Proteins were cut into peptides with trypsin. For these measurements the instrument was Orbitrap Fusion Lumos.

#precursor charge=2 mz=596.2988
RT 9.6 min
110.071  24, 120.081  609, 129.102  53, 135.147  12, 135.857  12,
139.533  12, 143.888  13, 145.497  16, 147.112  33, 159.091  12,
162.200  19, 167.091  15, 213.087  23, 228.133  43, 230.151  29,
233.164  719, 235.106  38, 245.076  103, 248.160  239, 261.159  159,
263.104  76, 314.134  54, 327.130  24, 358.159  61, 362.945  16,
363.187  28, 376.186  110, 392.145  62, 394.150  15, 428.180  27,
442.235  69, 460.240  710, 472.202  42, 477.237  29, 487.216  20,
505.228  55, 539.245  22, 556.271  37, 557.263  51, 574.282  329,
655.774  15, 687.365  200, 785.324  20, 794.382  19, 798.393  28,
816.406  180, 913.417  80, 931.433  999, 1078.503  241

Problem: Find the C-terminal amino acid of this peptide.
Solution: Lysine (K)

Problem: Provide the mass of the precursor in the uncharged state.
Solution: The expression (m/z − 1.00728) × 2 evaluates to 1190.583 Da.

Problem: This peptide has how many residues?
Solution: 10 residues long.

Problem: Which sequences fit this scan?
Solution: LFDEINPDTK (prob. 99%)

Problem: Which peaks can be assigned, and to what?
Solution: 147.11 = y1; 248.16 = y2; 363.19 = y3; 460.24 = y4; 574.28 = y5; 687.37 = y6; 816.41 = y7; 931.43 = y8; 1078.50 = y9; 261.16 = b2; 376.19 = b3; 505.23 = b4; 129.10 = y1-H2O; 230.15 = y2-H2O; 556.27 = y5-H2O; 798.39 = y7-H2O; 913.42 = y8-H2O; 487.22 = b4-H2O; 233.16 = a2; 477.24 = a4; 213.09 = internal-PD; 228.13 = internal-IN; 235.11 = internal-FD-CO; 245.08 = internal-DE; 263.10 = internal-FD; 314.13 = internal-PDT; 327.13 = internal-NPD; 358.16 = internal-DEI; 392.15 = internal-FDE; 428.18 = internal-NPDT; 472.20 = internal-DEIN; 120.08 = imm(F)

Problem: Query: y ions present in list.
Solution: y1, y2, y3, y4, y5, y6, y7, y8 and y9.